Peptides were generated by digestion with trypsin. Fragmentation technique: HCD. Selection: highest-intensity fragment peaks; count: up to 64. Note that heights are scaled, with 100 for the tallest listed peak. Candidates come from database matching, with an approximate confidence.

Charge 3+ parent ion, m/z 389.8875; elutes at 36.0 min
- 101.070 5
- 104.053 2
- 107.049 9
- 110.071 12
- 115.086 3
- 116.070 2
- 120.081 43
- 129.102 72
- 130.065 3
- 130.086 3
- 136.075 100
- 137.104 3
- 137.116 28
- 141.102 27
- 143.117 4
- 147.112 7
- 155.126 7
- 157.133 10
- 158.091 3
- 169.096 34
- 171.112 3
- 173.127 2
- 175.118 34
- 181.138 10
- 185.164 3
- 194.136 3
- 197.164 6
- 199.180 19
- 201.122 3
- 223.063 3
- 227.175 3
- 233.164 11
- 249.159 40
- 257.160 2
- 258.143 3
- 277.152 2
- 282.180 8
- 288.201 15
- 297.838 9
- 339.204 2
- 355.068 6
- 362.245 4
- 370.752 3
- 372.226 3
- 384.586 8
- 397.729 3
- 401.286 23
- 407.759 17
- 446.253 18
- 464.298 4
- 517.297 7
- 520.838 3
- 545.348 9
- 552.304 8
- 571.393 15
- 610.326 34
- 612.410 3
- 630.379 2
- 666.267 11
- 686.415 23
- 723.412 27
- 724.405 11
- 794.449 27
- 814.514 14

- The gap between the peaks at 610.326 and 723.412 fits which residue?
  The residue matching the gap of 113.086 is leucine or isoleucine (L/I), residue mass 113.084.

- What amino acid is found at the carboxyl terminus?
  Arginine [R].

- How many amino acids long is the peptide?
  10 residues long.

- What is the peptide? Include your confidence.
  YLPALGYSKR
Estimated probability: 0.98

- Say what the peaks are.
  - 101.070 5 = n/a
- 104.053 2 = n/a
- 107.049 9 = n/a
- 110.071 12 = n/a
- 115.086 3 = n/a
- 116.070 2 = n/a
- 120.081 43 = n/a
- 129.102 72 = n/a
- 130.065 3 = n/a
- 130.086 3 = n/a
- 136.075 100 = immonium Y
- 137.104 3 = n/a
- 137.116 28 = n/a
- 141.102 27 = n/a
- 143.117 4 = n/a
- 147.112 7 = n/a
- 155.126 7 = n/a
- 157.133 10 = n/a
- 158.091 3 = y1-17
- 169.096 34 = n/a
- 171.112 3 = n/a
- 173.127 2 = n/a
- 175.118 34 = y1
- 181.138 10 = n/a
- 185.164 3 = n/a
- 194.136 3 = n/a
- 197.164 6 = n/a
- 199.180 19 = n/a
- 201.122 3 = n/a
- 223.063 3 = n/a
- 227.175 3 = n/a
- 233.164 11 = n/a
- 249.159 40 = a2
- 257.160 2 = n/a
- 258.143 3 = n/a
- 277.152 2 = b2
- 282.180 8 = LPA internal
- 288.201 15 = n/a
- 297.838 9 = y8(3+)
- 339.204 2 = PALG internal
- 355.068 6 = n/a
- 362.245 4 = n/a
- 370.752 3 = n/a
- 372.226 3 = n/a
- 384.586 8 = n/a
- 397.729 3 = y7(2+)
- 401.286 23 = n/a
- 407.759 17 = n/a
- 446.253 18 = y8(2+)
- 464.298 4 = n/a
- 517.297 7 = n/a
- 520.838 3 = n/a
- 545.348 9 = n/a
- 552.304 8 = n/a
- 571.393 15 = n/a
- 610.326 34 = y5
- 612.410 3 = n/a
- 630.379 2 = n/a
- 666.267 11 = n/a
- 686.415 23 = n/a
- 723.412 27 = y6
- 724.405 11 = n/a
- 794.449 27 = y7
- 814.514 14 = n/a
Apparently also in the isolation window: KLIKDGLIIR (3+), giving y2 288.201, y3 401.286, y5 571.393, y6 686.415, y7 814.514